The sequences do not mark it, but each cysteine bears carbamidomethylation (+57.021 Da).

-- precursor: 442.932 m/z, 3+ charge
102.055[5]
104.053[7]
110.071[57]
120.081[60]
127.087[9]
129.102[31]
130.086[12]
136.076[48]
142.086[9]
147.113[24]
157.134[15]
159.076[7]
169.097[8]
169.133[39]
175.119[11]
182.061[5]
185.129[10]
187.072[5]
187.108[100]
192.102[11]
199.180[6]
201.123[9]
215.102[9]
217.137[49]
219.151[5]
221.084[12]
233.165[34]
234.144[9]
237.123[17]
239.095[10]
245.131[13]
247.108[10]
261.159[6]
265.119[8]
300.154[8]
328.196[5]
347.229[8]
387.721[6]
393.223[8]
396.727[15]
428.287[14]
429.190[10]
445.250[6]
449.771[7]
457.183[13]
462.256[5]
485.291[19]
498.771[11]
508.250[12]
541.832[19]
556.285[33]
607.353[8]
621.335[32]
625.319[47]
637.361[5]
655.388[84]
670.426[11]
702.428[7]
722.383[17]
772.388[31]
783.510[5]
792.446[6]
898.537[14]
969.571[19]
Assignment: LMIADINKPALK
Estimated confidence: 99%
Mods: none | Monoisotopic mass: 1325.7741 Da | Intensity explained: 22% | Bond coverage: 8 of 11 | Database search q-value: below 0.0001 | Order not shown by the fragments: N7-K8, P9-L11
Fragment matches: y1 147.11, y4 428.29, y6 670.43, y7 783.51, y8 898.54, y8^2 449.77, y9 969.57, y9^2 485.29, y10^2 541.83, y11^2 607.35, b2 245.13, y1-H2O 129.10, y1-NH3 130.09, a2 217.14, int. IAD 300.15, imm. M 104.05

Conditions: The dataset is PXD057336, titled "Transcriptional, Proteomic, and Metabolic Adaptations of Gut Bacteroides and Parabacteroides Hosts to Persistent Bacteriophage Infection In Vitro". Digested with trypsin. The spectra come from Orbitrap Exploris 480, and fragmentation was by HCD.